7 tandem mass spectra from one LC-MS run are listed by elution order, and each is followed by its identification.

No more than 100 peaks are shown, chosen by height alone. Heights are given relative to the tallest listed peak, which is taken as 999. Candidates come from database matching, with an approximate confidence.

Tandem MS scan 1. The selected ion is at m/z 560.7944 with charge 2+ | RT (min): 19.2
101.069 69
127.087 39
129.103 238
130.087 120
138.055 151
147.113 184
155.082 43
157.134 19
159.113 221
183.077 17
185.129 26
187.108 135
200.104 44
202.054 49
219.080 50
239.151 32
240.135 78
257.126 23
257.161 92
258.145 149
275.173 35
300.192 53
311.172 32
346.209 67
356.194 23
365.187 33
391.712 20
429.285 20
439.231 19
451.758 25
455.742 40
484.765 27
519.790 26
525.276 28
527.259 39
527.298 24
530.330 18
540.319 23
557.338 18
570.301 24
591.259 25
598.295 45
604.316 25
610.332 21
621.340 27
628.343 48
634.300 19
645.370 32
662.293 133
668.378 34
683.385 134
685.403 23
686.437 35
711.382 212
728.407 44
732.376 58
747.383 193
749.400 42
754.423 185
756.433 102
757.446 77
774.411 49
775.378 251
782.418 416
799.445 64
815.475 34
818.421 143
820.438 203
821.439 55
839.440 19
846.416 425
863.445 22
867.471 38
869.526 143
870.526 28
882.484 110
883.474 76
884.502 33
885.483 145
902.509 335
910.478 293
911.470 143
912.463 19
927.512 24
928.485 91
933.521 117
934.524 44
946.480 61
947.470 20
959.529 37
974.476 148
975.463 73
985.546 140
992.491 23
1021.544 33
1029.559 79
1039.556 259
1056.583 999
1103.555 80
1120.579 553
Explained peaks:
y1: 147.113
y2: 275.173
y3: 346.209
y5: 530.330
y6: 686.437
y7: 815.475
y8: 902.509
y8(2+): 451.758
y9(2+): 525.276
b2: 219.080
b5: 591.259
b6: 662.293
b7: 775.378
b8: 846.416
b9: 974.476
y1-H2O: 129.103
y1-NH3: 130.087
y2-H2O: 257.161
y2-NH3: 258.145
y8-H2O: 884.502
y8-NH3: 885.483
y9-CH4SO: 985.546
b2-CH4SO: 155.082
b5-CH4SO: 527.259
b6-CH4SO: 598.295
b7-CH4SO: 711.382
b8-CH4SO: 782.418
b9-CH4SO: 910.478
a6: 634.300
a7: 747.383
a8: 818.421
a9: 946.480
prec: 1120.579
Candidate: AM[Oxidation]SERALAQK, probability 99%

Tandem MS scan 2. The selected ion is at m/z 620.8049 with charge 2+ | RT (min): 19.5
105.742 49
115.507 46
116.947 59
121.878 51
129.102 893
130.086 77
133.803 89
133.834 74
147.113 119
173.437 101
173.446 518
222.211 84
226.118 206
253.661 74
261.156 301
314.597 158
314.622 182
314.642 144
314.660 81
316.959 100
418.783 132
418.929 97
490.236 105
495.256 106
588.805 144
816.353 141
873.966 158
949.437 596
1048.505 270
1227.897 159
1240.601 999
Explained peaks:
y1: 147.113
y2: 261.156
y4: 495.256
b4: 490.236
y1-H2O: 129.102
y1-NH3: 130.086
y8-CH4SO: 949.437
y9-CH4SO: 1048.505
b7-NH3: 816.353
prec-CH4SO(2+): 588.805
prec: 1240.601
Candidate: KVM[Oxidation]DQQSFNK, probability 90%

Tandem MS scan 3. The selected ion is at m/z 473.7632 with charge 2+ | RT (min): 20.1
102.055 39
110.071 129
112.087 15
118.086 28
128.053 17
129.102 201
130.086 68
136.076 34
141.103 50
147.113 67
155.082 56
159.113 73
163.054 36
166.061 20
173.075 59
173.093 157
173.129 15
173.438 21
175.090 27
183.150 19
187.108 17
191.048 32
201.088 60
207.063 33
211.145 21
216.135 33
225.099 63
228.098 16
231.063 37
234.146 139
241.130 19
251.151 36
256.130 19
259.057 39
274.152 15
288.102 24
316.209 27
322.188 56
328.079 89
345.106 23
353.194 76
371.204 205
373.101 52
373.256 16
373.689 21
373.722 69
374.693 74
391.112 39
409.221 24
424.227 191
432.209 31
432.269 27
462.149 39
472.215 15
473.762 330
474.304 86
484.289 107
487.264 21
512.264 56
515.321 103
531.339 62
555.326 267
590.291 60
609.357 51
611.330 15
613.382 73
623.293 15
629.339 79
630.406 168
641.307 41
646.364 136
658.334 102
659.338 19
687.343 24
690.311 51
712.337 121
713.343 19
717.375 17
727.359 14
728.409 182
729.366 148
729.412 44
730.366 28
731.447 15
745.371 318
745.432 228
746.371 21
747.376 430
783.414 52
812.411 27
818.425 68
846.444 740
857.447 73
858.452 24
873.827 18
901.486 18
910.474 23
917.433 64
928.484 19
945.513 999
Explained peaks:
y1: 147.113
y2: 234.146
y5: 515.321
y7: 717.375
y8: 818.425
b4: 432.209
y1-H2O: 129.102
y1-NH3: 130.086
y2-H2O: 216.135
b5-H2O(2+): 256.130
prec(2+): 473.762
Candidate: KTSDPLASK, probability 90%

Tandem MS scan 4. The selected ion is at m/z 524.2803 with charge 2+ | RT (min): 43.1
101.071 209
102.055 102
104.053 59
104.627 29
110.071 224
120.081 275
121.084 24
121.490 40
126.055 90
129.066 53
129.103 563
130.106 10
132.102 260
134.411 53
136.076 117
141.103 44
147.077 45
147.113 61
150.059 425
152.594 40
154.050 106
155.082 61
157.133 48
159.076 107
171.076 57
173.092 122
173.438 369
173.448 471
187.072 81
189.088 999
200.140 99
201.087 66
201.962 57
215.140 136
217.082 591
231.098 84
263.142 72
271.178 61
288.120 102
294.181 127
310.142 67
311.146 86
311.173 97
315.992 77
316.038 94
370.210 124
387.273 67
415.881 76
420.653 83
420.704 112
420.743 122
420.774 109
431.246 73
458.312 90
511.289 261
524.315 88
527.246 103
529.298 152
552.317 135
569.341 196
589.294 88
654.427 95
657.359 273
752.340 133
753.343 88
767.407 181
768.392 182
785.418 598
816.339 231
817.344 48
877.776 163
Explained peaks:
y1: 150.059
y2: 263.142
b2: 217.082
b3: 288.120
b5: 529.298
b6: 657.359
b7: 785.418
b5-H2O: 511.289
b7-H2O: 767.407
b7-NH3: 768.392
a2: 189.088
int. IQQ: 370.210
immonium Q: 101.071
immonium E: 102.055
immonium M: 104.053
Candidate: SEAKIQQLM, probability 99%

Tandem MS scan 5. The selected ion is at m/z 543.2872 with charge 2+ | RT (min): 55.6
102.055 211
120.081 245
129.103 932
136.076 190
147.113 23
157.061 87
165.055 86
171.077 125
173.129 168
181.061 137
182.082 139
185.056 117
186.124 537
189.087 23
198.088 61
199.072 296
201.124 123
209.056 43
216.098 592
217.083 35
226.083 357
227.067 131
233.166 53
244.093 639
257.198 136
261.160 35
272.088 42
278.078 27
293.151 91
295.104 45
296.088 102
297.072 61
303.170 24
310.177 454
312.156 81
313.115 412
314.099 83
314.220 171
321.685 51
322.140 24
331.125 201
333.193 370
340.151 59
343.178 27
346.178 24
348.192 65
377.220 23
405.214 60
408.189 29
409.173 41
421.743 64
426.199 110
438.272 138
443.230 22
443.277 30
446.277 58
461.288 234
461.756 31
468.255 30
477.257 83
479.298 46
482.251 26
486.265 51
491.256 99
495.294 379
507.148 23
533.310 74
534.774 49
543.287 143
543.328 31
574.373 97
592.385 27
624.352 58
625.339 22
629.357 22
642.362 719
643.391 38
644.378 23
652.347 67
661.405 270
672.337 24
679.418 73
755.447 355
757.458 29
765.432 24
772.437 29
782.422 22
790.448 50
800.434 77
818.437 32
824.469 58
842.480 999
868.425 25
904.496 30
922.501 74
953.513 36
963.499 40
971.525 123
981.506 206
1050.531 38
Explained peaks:
y1: 182.082
y2: 310.177
y3: 438.272
y4: 495.294
y5: 642.362
y5(2+): 321.685
y6: 755.447
y7: 842.480
y7(2+): 421.743
y8: 971.525
y8(2+): 486.265
b2: 244.093
b3: 331.125
b8: 904.496
y2-NH3: 293.151
y5-NH3: 625.339
y7-H2O: 824.469
y8-H2O: 953.513
y8-H2O(2+): 477.257
b2-H2O: 226.083
b2-NH3: 227.067
b3-H2O: 313.115
b3-NH3: 314.099
b4-H2O: 426.199
a2: 216.098
prec-NH3(2+): 534.774
prec(2+): 543.287
int. SL-CO: 173.129
int. GK: 186.124
int. ES-CO: 189.087
int. ES-H2O: 199.072
int. SL: 201.124
int. ES: 217.083
int. LF-CO: 233.166
int. KK: 257.198
int. LF: 261.160
int. GKK: 314.220
int. FGK: 333.193
int. SLF: 348.192
int. SLFG: 405.214
int. LFGK: 446.277
int. FGKK: 461.288
immonium E: 102.055
immonium F: 120.081
immonium Y: 136.076
Candidate: NESLFGKKY, probability 99%

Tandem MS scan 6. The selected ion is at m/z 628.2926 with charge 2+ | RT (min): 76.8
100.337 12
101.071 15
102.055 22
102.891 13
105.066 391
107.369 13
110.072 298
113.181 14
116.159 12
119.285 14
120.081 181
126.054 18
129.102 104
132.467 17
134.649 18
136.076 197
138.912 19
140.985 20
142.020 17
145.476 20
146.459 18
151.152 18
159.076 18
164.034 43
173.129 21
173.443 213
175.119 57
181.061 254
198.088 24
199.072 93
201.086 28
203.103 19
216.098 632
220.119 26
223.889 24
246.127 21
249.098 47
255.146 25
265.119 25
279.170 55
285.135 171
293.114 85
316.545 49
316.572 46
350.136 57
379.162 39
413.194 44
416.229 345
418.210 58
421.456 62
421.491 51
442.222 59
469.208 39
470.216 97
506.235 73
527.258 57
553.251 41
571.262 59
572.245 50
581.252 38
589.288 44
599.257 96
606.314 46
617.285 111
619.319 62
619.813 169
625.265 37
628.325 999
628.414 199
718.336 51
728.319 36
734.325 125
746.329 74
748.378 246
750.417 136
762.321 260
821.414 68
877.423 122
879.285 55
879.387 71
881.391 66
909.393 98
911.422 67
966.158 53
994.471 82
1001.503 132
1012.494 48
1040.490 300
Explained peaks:
y2: 279.170
y3: 416.229
y6: 748.378
y7: 877.423
y8: 1040.490
b2: 216.098
b3: 379.162
y4-NH3: 527.258
b2-H2O: 198.088
b2-NH3: 199.072
int. YEG: 350.136
int. FQH: 413.194
int. GFQH: 470.216
immonium Q: 101.071
immonium E: 102.055
immonium H: 110.072
immonium F: 120.081
immonium Y: 136.076
Candidate: SQYEGFQHFL, probability 99%

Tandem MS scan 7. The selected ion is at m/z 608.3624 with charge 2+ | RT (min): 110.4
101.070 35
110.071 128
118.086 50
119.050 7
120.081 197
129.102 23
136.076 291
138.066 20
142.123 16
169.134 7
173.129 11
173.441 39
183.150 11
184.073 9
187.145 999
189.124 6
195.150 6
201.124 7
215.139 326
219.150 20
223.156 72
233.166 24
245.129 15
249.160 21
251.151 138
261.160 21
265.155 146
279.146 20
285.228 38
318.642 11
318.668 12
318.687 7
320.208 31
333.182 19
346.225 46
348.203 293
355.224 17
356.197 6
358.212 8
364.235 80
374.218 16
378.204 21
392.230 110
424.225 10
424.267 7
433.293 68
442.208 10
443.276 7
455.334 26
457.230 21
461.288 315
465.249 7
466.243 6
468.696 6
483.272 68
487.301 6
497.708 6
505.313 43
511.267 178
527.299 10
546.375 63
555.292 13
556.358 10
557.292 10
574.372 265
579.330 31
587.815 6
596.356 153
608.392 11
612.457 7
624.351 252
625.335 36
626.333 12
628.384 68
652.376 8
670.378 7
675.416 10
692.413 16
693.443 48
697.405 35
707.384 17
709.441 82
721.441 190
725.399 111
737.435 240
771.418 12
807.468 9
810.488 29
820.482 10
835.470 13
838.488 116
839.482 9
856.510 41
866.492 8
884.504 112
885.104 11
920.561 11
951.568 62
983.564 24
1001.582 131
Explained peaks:
y1: 118.086
y2: 265.155
y5: 628.384
y8: 1001.582
b2: 215.139
b3: 378.204
b6: 725.399
b7: 838.488
b8: 951.568
b6-H2O: 707.384
a2: 187.145
a6: 697.405
a7: 810.488
int. LH-CO: 223.156
int. LF-CO: 233.166
int. LH: 251.151
int. LF: 261.160
int. PLH: 348.203
int. LHI: 364.235
int. PLHI: 461.288
int. YPLH: 511.267
int. PLHIL: 574.372
int. PLHILF: 721.441
immonium H: 110.071
immonium F: 120.081
immonium Y: 136.076
Candidate: TLYPLHILFV, probability 99%

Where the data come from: Taxonomy: Homo sapiens. HLA class I immunopeptidome of a patient-derived epithelioid mesothelioma cell line, explored to find candidate tumor antigens (cancer testis antigens, endogenous retrovirus-derived and modified peptides) for vaccines. HLA-I peptides were immunoprecipitated from one cell line and fractionated into 10 pooled RP-HPLC fractions, each analysed by LC-MS/MS. Cryomilled cells lysed in IGEPAL buffer; HLA-I complexes captured with W6/32 antibody, eluted with 10% acetic acid, RP-HPLC fractionated into 48 fractions concatenated to 10; nanoLC C18 Orbitrap Fusion DDA, HCD, no enzyme. Protease treatment was omitted before the peptides were measured. Instrument | Orbitrap Fusion.